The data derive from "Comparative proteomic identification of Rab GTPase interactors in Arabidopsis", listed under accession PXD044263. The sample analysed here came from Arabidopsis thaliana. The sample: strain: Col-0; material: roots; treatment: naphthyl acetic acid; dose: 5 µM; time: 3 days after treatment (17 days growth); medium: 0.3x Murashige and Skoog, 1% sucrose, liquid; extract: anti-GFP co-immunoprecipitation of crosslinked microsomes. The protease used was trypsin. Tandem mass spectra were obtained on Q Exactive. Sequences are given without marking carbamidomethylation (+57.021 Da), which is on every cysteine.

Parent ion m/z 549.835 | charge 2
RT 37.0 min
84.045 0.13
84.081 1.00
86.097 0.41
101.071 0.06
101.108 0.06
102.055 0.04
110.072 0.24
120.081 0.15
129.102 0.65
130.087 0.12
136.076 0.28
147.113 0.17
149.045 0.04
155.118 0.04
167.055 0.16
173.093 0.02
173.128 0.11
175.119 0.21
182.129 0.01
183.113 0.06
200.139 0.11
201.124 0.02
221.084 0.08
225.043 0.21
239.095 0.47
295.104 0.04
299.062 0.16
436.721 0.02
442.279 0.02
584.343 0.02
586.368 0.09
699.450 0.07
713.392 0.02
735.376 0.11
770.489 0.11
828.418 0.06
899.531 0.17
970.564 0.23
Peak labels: 84.045 (E-H2O immonium); 84.081 (K-NH3 immonium); 86.097 (L/I immonium); 101.071 (Q immonium); 101.108 (a1); 102.055 (E immonium); 175.119 (y1); 182.129 (b2-H2O); 183.113 (b2-NH3); 200.139 (b2); 586.368 (y5); 699.450 (y6); 770.489 (y7); 899.531 (y8); 970.564 (y9)
Peptide call: KAEAIQVLAR (99%)
Bond coverage: 6 of 9; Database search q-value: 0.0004